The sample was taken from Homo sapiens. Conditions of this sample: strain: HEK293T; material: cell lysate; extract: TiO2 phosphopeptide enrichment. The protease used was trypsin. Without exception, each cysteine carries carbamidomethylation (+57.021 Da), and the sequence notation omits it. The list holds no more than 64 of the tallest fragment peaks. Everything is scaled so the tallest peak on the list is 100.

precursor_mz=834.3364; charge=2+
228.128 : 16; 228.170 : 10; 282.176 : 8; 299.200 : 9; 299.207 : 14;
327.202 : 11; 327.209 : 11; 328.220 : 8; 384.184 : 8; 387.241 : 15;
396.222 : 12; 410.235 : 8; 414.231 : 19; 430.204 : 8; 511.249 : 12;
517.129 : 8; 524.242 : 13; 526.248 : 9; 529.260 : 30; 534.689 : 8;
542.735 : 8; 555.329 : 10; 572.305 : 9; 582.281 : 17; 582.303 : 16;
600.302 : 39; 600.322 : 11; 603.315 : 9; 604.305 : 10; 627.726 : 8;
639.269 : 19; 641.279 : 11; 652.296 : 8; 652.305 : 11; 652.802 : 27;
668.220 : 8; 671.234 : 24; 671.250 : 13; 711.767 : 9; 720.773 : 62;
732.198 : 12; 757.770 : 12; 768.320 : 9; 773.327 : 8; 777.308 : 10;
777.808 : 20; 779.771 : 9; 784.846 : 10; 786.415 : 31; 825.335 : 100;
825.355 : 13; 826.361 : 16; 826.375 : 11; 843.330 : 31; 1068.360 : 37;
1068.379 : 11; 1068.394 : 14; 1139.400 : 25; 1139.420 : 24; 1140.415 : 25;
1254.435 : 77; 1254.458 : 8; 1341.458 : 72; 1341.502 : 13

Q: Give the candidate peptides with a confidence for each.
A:
- GGLVSDAY(ph)GEDDFSR (0.99)

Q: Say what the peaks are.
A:
825.335 y7
1254.435 y10
1341.458 y11
720.773 y12++
600.302 b7
1068.360 y8
843.330 b8
529.260 b6
1139.400 y9
671.234 y11++
639.269 y5
414.231 b5
582.281 b7-H2O
299.207 a4
524.242 y4
511.249 b6-H2O
396.222 b5-H2O
327.202 b4
777.308 y13++
572.305 a7
768.320 y6
711.767 y12-H2O++
534.689 y8++
627.726 y10++
517.129 internal SDAY(ph)